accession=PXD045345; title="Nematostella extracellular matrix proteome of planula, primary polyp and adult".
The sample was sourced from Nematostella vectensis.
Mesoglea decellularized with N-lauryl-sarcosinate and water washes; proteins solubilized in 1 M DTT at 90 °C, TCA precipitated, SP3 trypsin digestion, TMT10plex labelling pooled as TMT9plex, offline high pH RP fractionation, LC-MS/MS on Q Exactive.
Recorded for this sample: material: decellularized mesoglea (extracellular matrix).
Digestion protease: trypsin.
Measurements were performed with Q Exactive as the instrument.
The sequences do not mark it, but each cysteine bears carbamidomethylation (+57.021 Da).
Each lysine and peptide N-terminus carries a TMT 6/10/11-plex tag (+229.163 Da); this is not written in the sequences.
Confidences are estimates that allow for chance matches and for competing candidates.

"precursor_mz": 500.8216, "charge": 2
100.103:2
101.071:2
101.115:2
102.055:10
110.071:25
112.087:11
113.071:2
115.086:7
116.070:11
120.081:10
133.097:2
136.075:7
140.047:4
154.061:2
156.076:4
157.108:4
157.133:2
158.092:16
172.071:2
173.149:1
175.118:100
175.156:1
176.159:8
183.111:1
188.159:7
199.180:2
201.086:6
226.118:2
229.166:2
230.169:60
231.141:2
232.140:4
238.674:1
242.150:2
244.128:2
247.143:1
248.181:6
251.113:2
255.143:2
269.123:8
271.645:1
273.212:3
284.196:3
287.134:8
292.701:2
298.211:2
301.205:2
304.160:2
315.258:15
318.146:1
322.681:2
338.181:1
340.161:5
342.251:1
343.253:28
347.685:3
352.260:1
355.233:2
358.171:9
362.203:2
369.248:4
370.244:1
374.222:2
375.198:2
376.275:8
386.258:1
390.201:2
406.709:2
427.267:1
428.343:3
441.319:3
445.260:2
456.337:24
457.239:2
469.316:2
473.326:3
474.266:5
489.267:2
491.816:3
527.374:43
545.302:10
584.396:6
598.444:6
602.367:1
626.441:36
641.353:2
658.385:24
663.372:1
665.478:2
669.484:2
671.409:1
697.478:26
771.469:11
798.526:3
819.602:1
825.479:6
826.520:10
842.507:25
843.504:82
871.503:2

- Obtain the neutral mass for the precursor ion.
  999.629 Da, found by subtracting 1.00728 from the m/z and multiplying the difference by 2.

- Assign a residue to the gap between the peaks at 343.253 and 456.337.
  The gap is 113.084, which matches leucine or isoleucine (L/I), residue mass 113.084.

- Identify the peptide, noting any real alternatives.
  LLAVAER, 0.99

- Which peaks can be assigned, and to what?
  102.055 (imm. E), 112.087 (imm. R-NH3), 157.108 (y(1)-H2O), 158.092 (y(1)-NH3), 175.118 (y(1)), 201.086 (internal AE), 230.169 (intact tag), 242.150 (internal AVA), 284.196 (internal LAV), 287.134 (y(2)-NH3), 304.160 (y(2)), 315.258 (a(1)), 343.253 (b(1)), 355.233 (internal LAVA), 358.171 (y(3)-NH3), 375.198 (y(3)), 428.343 (a(2)), 456.337 (b(2)), 457.239 (y(4)-NH3), 474.266 (y(4)), 491.816 (parent-H2O++), 527.374 (b(3)), 545.302 (y(5)), 598.444 (a(4)), 626.441 (b(4)), 641.353 (y(6)-NH3), 658.385 (y(6)), 669.484 (a(5)), 697.478 (b(5)), 798.526 (a(6)), 826.520 (b(6))

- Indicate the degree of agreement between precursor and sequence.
  Against the calculated m/z of 500.8213, the error is +0.7 ppm.

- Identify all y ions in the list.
  y1, y2, y3, y4, y5 and y6.